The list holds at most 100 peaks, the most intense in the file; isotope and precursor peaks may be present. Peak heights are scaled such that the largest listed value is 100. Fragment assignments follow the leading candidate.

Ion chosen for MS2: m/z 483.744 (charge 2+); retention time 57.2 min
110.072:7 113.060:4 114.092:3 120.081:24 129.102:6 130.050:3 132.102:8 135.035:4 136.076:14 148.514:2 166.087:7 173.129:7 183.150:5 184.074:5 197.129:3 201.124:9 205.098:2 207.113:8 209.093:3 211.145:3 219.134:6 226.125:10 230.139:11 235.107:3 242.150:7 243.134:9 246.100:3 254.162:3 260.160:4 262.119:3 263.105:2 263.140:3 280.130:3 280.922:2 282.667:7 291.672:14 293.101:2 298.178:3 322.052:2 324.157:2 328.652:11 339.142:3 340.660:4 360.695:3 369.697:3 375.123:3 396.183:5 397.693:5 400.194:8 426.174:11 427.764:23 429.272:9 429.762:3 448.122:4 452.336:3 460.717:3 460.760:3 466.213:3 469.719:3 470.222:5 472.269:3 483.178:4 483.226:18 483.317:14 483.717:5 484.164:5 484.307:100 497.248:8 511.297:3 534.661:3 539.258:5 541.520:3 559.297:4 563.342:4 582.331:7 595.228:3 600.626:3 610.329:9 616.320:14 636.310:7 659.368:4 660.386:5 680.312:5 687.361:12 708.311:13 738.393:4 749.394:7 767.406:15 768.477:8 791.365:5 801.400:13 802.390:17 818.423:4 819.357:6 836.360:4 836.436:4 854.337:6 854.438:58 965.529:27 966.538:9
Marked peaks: {"166.09": "y1 +F", "280.13": "y2 +N", "254.16": "b2 +RP", "472.27": "b4 +FA", "559.30": "b5 +S", "616.32": "b6 +G", "687.36": "b7 +A", "801.40": "b8 +N", "262.12": "y2-18", "263.11": "y2-17", "659.37": "a7", "120.08": "F immonium"}
Hits:
#1 RPFASGANF, 90%
PTMs: none; Chemical formula: C44H63N13O12; Theoretical neutral mass: 965.4719 Da; Precursor neutral mass: 965.473 Da; Residues the ladder does not order: R1-P2, F3-A4
Probably mixed in: ISNSHPLSL [z=2] - y1 132.10, b2 201.12, y2 219.13, y4 429.27, b5 539.26, b6 636.31, b7 749.39, y7 767.41, y8 854.44

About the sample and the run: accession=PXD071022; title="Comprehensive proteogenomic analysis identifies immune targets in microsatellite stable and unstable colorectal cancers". Species sampled: Homo sapiens. Conditions of this sample: material: primary tumor tissue (colon); clinical group: mucinous adenocarcinoma; extract: HLA class I peptides (W6/32 immunoprecipitation). No digest: the peptides were measured without adding a protease. Acquired on Orbitrap Ascend.